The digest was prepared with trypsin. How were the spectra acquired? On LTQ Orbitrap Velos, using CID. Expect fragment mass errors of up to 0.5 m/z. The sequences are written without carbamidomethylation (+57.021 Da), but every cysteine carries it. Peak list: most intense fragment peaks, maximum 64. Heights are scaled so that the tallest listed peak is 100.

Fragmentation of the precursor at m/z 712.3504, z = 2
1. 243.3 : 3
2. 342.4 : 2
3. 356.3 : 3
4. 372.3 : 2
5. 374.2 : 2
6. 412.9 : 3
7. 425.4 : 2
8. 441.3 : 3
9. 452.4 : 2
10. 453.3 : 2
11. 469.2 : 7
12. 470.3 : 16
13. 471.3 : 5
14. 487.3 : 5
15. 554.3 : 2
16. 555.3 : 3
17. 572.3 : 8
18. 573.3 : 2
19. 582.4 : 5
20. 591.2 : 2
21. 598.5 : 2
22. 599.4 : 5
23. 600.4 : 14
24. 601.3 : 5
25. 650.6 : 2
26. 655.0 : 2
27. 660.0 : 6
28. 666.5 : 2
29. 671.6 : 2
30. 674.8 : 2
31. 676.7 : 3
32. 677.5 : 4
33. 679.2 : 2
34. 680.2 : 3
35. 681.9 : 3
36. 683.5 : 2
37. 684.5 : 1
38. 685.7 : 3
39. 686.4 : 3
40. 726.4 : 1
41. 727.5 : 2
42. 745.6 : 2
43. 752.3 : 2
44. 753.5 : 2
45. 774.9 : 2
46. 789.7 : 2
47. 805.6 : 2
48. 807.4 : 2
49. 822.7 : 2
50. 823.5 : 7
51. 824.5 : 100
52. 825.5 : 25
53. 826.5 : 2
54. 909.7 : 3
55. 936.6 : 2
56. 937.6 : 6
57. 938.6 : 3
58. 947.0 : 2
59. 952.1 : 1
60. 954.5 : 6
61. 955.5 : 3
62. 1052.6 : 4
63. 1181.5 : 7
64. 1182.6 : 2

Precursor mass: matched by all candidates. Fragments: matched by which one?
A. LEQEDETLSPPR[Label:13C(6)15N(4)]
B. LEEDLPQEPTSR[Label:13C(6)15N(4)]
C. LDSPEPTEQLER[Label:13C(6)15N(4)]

The answer is B. Number of matched b and y ions: 4 for A, 15 for B and 6 for C.

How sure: secure
Fragment ions: 243.3 is b2 | 356.3 is y3-NH3 | 372.3 is b3 | 412.9 is y7^2 | 453.3 is y4-NH3 | 469.2 is b4-H2O | 470.3 is y4 | 471.3 is y4 13C | 487.3 is b4 | 572.3 is a5 | 599.4 is y5 | 600.4 is b5 | 601.3 is b5 13C | 727.5 is y6 | 824.5 is y7 | 825.5 is b7 | 826.5 is b7 13C | 936.6 is b8-H2O | 954.5 is b8 | 955.5 is b8 13C | 1052.6 is y9 | 1181.5 is y10 | 1182.6 is y10 13C